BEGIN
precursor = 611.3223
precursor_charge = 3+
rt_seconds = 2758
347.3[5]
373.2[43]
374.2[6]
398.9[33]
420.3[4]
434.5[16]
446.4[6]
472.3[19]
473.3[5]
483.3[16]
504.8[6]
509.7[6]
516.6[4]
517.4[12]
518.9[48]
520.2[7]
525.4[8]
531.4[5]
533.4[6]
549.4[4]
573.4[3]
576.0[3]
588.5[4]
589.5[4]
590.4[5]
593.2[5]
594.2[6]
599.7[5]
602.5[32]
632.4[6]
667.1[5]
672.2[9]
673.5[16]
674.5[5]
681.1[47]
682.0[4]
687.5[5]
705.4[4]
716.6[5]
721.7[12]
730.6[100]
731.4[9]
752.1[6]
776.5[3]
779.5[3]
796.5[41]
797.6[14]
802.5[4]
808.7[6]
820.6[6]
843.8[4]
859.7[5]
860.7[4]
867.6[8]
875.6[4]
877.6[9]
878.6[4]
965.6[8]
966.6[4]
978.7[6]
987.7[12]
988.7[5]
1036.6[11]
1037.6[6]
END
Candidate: IHGIVSN[Deamidated]GGEAPNIVPEK, 0.75
Assignments: b(15)++ = 730.6, b(11)++ = 518.9, b(14)++ = 681.1, y(3)+ = 373.2, y(7)+ = 796.5, y(7)++ = 398.9, y(4)+ = 472.3, y(8)++ = 434.5, b(10)++ = 483.3, y(7)+ isotope = 797.6, b(15)-H2O++ = 721.7, b(11)+ = 1036.6, b(14)-H2O++ or b(14)-NH3++ = 672.2, b(10)+ = 965.6, y(8)+ = 867.6, b(11)+ isotope = 1037.6, y(3)+ isotope = 374.2, y(4)+ isotope = 473.3, b(10)+ isotope = 966.6

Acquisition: The specimen is from Clostridioides difficile 630. The sample: strain: 630Δerm; material: cells; extract: cytosolic protein fraction; medium: brain heart infusion (BHI) complex medium; time: late exponential phase; internal standard: 15N-labelled cells grown on 15N-CDCM. The peptides result from digestion with trypsin. Instrument = LTQ Orbitrap Velos; fragmentation = CID. The fragment scans are low resolution (about ±0.5 m/z).